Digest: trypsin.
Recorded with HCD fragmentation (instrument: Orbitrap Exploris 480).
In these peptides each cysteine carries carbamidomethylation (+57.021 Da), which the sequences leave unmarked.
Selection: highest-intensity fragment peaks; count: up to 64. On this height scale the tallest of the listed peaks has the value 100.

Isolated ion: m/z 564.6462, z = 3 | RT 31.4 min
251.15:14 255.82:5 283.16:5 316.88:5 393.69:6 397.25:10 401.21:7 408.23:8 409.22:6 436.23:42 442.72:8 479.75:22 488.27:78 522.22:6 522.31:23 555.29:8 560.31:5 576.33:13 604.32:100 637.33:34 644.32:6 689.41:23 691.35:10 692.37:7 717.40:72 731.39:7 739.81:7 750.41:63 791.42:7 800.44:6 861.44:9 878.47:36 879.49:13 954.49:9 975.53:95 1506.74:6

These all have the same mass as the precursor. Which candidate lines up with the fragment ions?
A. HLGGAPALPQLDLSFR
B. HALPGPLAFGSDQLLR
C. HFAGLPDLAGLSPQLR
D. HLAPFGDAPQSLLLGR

The answer is HLGGAPALPQLDLSFR, option A. For the b and y ions, the match counts are 11 for A, 2 for B, 0 for C and 1 for D.

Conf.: near certain
Explained peaks: 251.15 [b2], 409.22 [y3], 436.23 [b5], 479.75 [y8-NH3(2+)], 488.27 [y8(2+)], 522.31 [y4], 576.33 [a7], 604.32 [b7], 637.33 [y5], 689.41 [a8], 717.40 [b8], 750.41 [y6], 861.44 [y7-NH3], 878.47 [y7], 975.53 [y8]